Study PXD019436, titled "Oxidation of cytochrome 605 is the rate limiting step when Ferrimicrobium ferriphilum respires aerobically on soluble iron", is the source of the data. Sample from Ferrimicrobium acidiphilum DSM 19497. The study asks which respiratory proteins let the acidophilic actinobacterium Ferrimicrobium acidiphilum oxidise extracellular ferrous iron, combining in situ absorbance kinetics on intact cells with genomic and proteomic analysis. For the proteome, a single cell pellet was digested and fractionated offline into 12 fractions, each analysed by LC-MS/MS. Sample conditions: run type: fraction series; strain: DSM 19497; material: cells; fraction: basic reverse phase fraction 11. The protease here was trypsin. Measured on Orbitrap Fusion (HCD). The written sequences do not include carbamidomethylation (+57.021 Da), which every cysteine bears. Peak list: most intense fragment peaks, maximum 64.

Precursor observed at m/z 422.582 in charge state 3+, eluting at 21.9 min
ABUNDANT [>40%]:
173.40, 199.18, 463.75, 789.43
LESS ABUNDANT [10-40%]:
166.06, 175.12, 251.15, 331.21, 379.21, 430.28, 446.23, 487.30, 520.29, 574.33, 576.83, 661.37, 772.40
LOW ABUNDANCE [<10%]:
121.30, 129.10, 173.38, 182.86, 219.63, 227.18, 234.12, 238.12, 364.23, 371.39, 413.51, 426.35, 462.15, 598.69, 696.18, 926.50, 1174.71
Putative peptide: LLIHQSSGVGVR
Match probability: 0.99
Next best: -
Calculated mass: 1264.7252 Da | Share of listed intensity explained: 70% | Cleavages seen: 10 of 11 | Protein match: Hydrolase (FEAC_13020, A0A0D8FV39) | Location: 16-27 | Order not shown by the fragments: G10-V11
Labelled peaks:
- y1, 175.12
- a2, 199.18
- b2, 227.18
- internal-IH, 251.15
- y3, 331.21
- internal-IHQ, 379.21
- y4, 430.28
- y9 2+, 463.75
- y5, 487.30
- y10 2+, 520.29
- y6, 574.33
- y11 2+, 576.83
- y7, 661.37
- y8-NH3, 772.40
- y8, 789.43
- y9, 926.50